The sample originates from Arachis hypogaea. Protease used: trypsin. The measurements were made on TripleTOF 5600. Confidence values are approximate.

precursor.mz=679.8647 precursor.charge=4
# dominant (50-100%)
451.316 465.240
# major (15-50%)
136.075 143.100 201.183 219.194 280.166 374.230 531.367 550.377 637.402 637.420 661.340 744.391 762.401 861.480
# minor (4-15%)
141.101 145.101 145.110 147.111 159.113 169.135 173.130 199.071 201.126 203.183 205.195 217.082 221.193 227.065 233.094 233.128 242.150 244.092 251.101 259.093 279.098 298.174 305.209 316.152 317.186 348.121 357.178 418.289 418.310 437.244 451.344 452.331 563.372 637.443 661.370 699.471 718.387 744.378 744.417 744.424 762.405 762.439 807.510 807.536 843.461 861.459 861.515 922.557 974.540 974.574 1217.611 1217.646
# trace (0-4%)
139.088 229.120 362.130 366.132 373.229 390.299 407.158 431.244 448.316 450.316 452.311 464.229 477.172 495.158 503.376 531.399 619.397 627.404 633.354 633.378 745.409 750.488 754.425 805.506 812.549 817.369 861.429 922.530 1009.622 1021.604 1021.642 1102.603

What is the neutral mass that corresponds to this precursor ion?
2715.430 Da, found by subtracting 1.00728 from the m/z and multiplying the difference by 4.

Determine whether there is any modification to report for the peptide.
The answer is yes: an iTRAQ 8-plex tag on the N-terminus, carbamidomethylation on C1, deamidation on N14 and an iTRAQ 8-plex tag on K19.

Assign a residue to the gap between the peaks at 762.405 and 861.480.
Taking the difference yields 99.075, in agreement with valine (V), residue mass 99.068.

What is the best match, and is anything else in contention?
(itraq8)-C(cam)PVTVLQDYSEVVN(deam)GISVK(itraq8)
Conf.: 98%

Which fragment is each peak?
b1 465.24
y1 451.32
b4-H2O 744.39
y3 637.42
b5 861.48
y2 550.38
int. PVT-H2O 280.17
imm. Y 136.08
b5-H2O 843.46
b3 661.37
whole tag 305.21
a1 437.24
y6 922.56
b8 1217.65
int. LQD 357.18
int. PVT 298.17
b6 974.57
b4 762.41
y5 807.54
b7 1102.60
a3 633.38
y3-H2O 619.40
y4 750.49
y7 1021.60

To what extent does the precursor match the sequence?
Computed m/z 679.8726, giving -11.7 ppm error.